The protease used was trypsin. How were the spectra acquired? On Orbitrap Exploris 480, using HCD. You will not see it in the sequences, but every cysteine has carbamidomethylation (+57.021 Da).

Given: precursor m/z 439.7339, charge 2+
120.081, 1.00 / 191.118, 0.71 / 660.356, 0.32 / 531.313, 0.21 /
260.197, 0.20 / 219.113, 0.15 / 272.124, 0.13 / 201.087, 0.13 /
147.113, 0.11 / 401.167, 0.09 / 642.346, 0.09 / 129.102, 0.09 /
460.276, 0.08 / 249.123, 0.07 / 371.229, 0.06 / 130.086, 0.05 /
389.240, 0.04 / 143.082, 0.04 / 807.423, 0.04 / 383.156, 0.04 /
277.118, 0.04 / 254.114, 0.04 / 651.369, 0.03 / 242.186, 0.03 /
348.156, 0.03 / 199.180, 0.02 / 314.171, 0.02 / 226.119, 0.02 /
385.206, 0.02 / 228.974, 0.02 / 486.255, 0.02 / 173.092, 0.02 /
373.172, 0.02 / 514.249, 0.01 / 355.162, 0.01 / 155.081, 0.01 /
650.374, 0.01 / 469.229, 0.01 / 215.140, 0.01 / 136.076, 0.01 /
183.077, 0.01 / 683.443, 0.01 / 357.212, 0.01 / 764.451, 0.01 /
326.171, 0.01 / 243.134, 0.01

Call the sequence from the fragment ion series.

Precursor (2+) at m/z 439.7339: neutral mass 877.453 Da.

The y-ion series, read from the C-terminus, with a start of 19.018 (water plus a proton):
y1 147.113: +128.095 = K
y2 260.197: +113.084 = L/I
y3 389.240: +129.043 = E
y4 460.276: +71.036 = A
y5 531.313: +71.037 = A
y6 660.356: +129.043 = E
y7 807.423: +147.067 = F
From the last y ion up to MH+: 71.04 = A

Stepping through the b ions from the N-terminus, beginning from a proton (1.007):
b2 219.113: +218.106 = a gap that may be A + F (this step gives no order)
b3 348.156: +129.043 = E

We match the spectrum to AFEAAELK, calculated mass 877.455 Da. The ladders do not distinguish L from I.

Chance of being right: 99%
Fragment assignments: y(1) = 147.11, y(2) = 260.20, y(3) = 389.24, y(4) = 460.28, y(5) = 531.31, y(6) = 660.36, y(7) = 807.42, b(2) = 219.11, b(3) = 348.16, y(1)-H2O = 129.10, y(1)-NH3 = 130.09, y(2)-H2O = 242.19, y(3)-H2O = 371.23, y(6)-H2O = 642.35, a(2) = 191.12, int(AA) = 143.08, int(EA-CO) = 173.09, int(EA-H2O) = 183.08, int(EA) = 201.09, int(EL-CO) = 215.14, int(EL) = 243.13, int(FE-CO) = 249.12, int(EAA-H2O) = 254.11, int(EAA) = 272.12, int(FE) = 277.12, int(AEL) = 314.17, int(AAEL) = 385.21, int(EAAE) = 401.17, imm(F) = 120.08